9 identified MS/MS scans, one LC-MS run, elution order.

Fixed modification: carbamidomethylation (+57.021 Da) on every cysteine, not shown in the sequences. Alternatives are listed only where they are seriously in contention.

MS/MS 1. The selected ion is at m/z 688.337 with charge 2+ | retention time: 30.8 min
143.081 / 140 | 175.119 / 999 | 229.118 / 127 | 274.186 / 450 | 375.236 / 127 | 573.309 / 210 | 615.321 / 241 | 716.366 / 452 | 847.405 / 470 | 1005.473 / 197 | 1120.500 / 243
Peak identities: {"175.12": "y1", "615.32": "y6", "716.37": "y7", "847.41": "y8", "1005.47": "y10", "1120.50": "y11", "143.08": "b2", "229.12": "LD internal"}
Ranking: {"AALDSAMTGNAPTR": "99%"}
Intensity explained: 78%
Observed mass: 1374.659 Da
Order not fixed by the main ion series: S5-A6, G9-T13

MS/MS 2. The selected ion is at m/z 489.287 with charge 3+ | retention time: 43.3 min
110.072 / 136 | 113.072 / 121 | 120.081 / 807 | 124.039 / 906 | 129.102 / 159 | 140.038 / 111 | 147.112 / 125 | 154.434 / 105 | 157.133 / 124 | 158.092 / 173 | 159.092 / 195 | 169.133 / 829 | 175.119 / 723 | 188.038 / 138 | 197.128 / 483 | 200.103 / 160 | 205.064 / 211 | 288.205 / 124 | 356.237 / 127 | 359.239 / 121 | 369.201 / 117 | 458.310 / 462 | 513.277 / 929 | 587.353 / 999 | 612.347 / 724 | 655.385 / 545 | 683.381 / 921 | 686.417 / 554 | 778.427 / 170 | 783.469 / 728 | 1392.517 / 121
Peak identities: {"175.12": "y1", "288.21": "y2", "359.24": "y3", "458.31": "y4", "587.35": "y5", "686.42": "y6", "783.47": "y7", "655.39": "y12²⁺", "513.28": "b4", "612.35": "b5", "683.38": "b6", "158.09": "y1-NH3", "356.24": "a3", "169.13": "PV-CO internal", "197.13": "PV internal"}
Ranking: {"RQVEVAPVEVALR": "99%"}
Intensity explained: 69%
Observed mass: 1464.839 Da
Order not fixed by the main ion series: Q2-E4

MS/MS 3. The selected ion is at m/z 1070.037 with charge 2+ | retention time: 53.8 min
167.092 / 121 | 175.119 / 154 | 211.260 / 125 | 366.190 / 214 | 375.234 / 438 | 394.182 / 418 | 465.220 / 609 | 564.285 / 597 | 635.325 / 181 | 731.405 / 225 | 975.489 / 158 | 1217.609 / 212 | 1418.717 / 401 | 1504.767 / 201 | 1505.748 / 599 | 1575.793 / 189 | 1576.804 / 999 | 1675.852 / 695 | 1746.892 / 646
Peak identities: {"175.12": "y1", "375.23": "y3", "731.41": "y6", "975.49": "y8", "1217.61": "y10", "1504.77": "y13", "1575.79": "y14", "394.18": "b4", "465.22": "b5", "564.29": "b6", "635.33": "b7", "366.19": "a4"}
Ranking: {"AQGHAVASSLLEEDQLDTVR": "90%"}
Intensity explained: 50%
Observed mass: 2138.059 Da
Order not fixed by the main ion series: A1-H4, S8-L10, L11-E12, E13-D14, Q15-D17, T18-V19

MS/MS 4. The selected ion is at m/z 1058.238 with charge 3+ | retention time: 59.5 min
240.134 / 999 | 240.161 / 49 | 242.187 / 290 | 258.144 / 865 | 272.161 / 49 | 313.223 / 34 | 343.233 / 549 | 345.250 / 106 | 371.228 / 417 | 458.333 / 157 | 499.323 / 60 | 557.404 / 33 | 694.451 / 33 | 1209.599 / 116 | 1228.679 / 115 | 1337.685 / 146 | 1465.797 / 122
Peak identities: {"345.25": "y3", "458.33": "y4", "557.40": "y5", "1465.80": "y13", "1337.69": "y25²⁺", "258.14": "b3", "371.23": "b4", "499.32": "b5", "240.13": "b3-H2O", "343.23": "a4", "242.19": "LK internal", "272.16": "SAL internal", "313.22": "ALK internal"}
Ranking: {"VSALKPAVDQALADRGDGEQQTVEHVLVVK": "90%"}
Intensity explained: 92%
Observed mass: 3171.692 Da
Order not fixed by the main ion series: V1-A3, P6-D17, G18-H25, V28-K30

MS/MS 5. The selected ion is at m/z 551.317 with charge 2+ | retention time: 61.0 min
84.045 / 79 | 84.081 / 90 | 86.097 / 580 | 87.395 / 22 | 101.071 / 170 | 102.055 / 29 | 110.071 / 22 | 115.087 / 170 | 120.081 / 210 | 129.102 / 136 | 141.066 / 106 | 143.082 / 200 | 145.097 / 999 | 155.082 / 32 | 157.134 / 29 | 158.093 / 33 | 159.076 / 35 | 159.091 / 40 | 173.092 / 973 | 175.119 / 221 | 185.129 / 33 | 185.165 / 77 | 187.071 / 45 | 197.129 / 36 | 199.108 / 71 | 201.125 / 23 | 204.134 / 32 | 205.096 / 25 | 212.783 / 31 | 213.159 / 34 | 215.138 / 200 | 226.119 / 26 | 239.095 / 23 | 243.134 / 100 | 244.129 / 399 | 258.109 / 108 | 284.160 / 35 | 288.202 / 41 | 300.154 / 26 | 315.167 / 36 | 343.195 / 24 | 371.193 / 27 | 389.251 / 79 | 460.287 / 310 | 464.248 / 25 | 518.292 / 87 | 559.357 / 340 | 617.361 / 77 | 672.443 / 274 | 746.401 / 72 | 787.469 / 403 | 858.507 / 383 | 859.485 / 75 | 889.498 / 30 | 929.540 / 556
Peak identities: {"175.12": "y1", "288.20": "y2", "389.25": "y3", "460.29": "y4", "559.36": "y5", "672.44": "y6", "787.47": "y7", "858.51": "y8", "929.54": "y9", "173.09": "b2", "244.13": "b3", "315.17": "b4", "158.09": "y1-NH3", "155.08": "b2-H2O", "226.12": "b3-H2O", "145.10": "a2", "115.09": "AA-CO internal", "143.08": "AA internal", "159.08": "AD-CO internal", "185.17": "LV-CO internal", "187.07": "AD internal", "197.13": "TL-H2O internal", "213.16": "LV internal", "215.14": "TL internal", "258.11": "AAD internal", "300.15": "ADL internal", "371.19": "AADL internal", "86.10": "Imm-L/I"}
Ranking: {"TAAADLVATLR": "99%"}
Intensity explained: 80%
Observed mass: 1100.619 Da
Order not fixed by the main ion series: T1-A2

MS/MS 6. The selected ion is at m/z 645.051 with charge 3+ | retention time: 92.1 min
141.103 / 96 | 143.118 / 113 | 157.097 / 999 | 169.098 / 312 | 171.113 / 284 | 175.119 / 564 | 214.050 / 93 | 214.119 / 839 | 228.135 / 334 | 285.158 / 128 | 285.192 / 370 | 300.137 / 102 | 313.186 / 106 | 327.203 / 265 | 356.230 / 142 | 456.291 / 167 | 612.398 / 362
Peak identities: {"175.12": "y1", "456.29": "y4", "612.40": "y5", "157.10": "b2", "214.12": "b3", "313.19": "b4", "285.19": "a4", "141.10": "PA-CO internal", "143.12": "VA-CO internal", "169.10": "PA internal", "171.11": "VA internal", "228.14": "GVA internal", "300.14": "PAM internal", "327.20": "VGVA internal"}
Ranking: {"GVGVAVVPAMVLLDRPALR": "90%"}
Intensity explained: 93%
Observed mass: 1932.131 Da
Order not fixed by the main ion series: G1-V2, A5-D14, P16-L18

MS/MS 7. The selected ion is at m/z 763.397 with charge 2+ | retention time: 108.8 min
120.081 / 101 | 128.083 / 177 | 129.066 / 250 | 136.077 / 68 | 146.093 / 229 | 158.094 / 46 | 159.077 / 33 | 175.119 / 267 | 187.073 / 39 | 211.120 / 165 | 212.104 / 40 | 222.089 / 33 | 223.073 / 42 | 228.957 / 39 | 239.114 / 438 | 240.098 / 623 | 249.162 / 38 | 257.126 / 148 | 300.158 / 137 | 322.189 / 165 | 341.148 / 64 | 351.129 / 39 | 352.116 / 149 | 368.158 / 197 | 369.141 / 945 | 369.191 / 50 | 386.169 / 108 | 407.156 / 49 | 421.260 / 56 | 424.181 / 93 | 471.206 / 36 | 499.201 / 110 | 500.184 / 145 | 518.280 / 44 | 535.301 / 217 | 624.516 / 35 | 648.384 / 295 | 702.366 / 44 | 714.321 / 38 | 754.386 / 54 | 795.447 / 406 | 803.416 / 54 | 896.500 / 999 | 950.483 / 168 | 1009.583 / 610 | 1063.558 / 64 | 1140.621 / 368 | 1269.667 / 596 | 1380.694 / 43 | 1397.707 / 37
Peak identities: {"175.12": "y1", "322.19": "y2", "421.26": "y3", "535.30": "y4", "648.38": "y5", "795.45": "y6", "896.50": "y7", "1009.58": "y8", "1140.62": "y9", "1269.67": "y10", "1397.71": "y11", "257.13": "b2", "386.17": "b3", "158.09": "y1-NH3", "518.28": "y4-NH3", "1380.69": "y11-NH3", "239.11": "b2-H2O", "240.10": "b2-NH3", "368.16": "b3-H2O", "369.14": "b3-NH3", "499.20": "b4-H2O", "500.18": "b4-NH3", "714.32": "b6-NH3", "754.39": "parent-H2O²⁺", "120.08": "Imm-F"}
Ranking: {"QQEMLTFLNVFR": "99%"}
Intensity explained: 77%
Observed mass: 1524.779 Da
Order not fixed by the main ion series: none

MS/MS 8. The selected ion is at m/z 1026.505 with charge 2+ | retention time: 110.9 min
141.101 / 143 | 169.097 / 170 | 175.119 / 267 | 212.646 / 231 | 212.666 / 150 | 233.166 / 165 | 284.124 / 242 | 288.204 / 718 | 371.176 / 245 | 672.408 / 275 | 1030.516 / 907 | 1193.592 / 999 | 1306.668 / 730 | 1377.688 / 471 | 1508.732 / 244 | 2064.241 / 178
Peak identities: {"175.12": "y1", "672.41": "y6", "1030.52": "y10", "1193.59": "y11", "1306.67": "y12", "1377.69": "y13", "1508.73": "y14", "233.17": "a2", "141.10": "PA-CO internal", "169.10": "PA internal", "284.12": "DPA internal", "371.18": "PAMA internal"}
Ranking: {"LFDPAMALYGGEDGLDIVR": "90%"}
Intensity explained: 79%
Source protein: Release factor glutamine methyltransferase (prmC, A0AAJ5SLZ5)
Position in protein: 210-228
Observed mass: 2050.995 Da
Order not fixed by the main ion series: L1-A5, G10-D13, G14-V18

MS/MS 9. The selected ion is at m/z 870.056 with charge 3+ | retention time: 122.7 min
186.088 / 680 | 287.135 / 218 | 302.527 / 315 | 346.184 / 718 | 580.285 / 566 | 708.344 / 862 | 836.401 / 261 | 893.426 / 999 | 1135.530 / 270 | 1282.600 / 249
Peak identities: {"346.18": "y4", "580.29": "y6", "708.34": "y8", "836.40": "y9", "893.43": "y10", "1135.53": "y12", "1282.60": "y13", "186.09": "b2", "287.14": "b3"}
Ranking: {"GQTADFEDIFAMFNQGQGASFGGGR": "90%"}
Intensity explained: 94%
Observed mass: 2607.146 Da
Order not fixed by the main ion series: G1-Q2, A4-M12, N14-Q15, G18-A19, S20-F21, G22-R25

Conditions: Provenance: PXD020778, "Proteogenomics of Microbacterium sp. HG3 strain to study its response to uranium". The sample originates from Microbacterium sp. Sample details: strain: HG3. The proteins were cleaved with trypsin. The measurements were made on Q Exactive HF.